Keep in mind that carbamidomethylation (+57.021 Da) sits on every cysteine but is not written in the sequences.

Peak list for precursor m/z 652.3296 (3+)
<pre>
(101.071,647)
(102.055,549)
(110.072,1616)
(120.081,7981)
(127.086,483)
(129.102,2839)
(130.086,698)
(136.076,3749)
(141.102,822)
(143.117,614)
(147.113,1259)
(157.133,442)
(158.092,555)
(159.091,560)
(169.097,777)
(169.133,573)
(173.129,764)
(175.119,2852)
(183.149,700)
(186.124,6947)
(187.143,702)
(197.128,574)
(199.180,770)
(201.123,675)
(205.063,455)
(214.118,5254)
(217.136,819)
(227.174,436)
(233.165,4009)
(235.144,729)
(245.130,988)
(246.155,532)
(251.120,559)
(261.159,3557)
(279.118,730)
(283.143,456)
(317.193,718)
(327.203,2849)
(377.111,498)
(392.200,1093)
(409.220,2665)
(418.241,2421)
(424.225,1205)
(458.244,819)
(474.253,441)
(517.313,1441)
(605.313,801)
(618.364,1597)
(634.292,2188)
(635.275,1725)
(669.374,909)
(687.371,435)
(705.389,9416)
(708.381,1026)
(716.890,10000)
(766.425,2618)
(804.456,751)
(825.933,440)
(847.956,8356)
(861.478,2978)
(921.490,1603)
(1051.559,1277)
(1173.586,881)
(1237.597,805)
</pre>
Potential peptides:
  NVIMFLGDGM[+15.9949]GVSTVTAAR 99%
Mods: oxidation on M10 | Elemental formula: C83H139N23O27S2 | Theoretical neutral mass: 1953.9652 Da | Precursor error: +0.9 ppm | Explained intensity: 53% | Cleavages seen: 14 of 18 | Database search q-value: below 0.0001 | Order not fixed by the main ion series: N1-V2, G7-M10
Interpreted peaks: {"120.081": "Imm-F", "158.092": "y1-NH3", "173.129": "internal TV-CO", "175.119": "y1", "186.124": "a2", "201.123": "internal TV", "205.063": "internal GM[+15.9949]", "214.118": "b2", "233.165": "internal FL-CO", "246.155": "y2", "251.120": "internal MF-CO", "261.159": "internal FL", "279.118": "internal MF", "317.193": "y3", "327.203": "b3", "377.111": "internal GDGM[+15.9949]", "392.200": "internal IMF", "418.241": "y4", "458.244": "b4", "517.313": "y5", "605.313": "b5", "618.364": "y6", "687.371": "y7-H2O", "705.389": "y7", "804.456": "y8", "861.478": "y9", "1173.586": "y13-CH4SO", "1237.597": "y13"}

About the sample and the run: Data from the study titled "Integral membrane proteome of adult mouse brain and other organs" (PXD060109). The origin of the sample is Mus musculus. Sample conditions: genotype: wild type; material: kidney; extract: integral membrane fraction (carbonate-extracted); time: adult. Digested with trypsin.